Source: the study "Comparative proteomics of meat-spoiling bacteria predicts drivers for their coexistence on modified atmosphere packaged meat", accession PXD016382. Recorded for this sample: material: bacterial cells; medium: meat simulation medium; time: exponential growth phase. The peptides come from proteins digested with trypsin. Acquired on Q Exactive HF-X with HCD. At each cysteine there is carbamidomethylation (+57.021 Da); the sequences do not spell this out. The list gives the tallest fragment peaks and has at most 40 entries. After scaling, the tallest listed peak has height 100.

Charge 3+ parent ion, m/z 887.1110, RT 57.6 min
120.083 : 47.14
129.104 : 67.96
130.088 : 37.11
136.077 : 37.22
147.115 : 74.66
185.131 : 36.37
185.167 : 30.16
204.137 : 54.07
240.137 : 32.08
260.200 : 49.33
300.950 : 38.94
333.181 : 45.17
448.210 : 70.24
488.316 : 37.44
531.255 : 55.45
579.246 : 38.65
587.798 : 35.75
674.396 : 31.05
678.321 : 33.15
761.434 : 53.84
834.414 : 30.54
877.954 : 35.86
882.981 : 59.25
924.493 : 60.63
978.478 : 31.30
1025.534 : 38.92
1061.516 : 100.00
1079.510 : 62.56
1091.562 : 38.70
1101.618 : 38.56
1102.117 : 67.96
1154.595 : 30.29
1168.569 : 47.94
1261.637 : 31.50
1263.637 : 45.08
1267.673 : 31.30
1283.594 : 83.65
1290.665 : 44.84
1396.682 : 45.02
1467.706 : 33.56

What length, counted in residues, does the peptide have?
24 residues long.

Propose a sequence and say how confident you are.
  KAADVSFDSASLALDDEYSWEVIK - 0.99

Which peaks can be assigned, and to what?
147.115 y1
260.200 y2
488.316 y4
674.396 y5
761.434 y6
924.493 y7
1168.569 y9
1283.594 y10
1396.682 y11
1467.706 y12
834.414 b8
1079.510 b11
1263.637 b13
129.104 y1-H2O
130.088 y1-NH3
531.255 b11-H2O²⁺
587.798 b12-H2O²⁺
185.131 int. LA
120.083 immonium F
136.077 immonium Y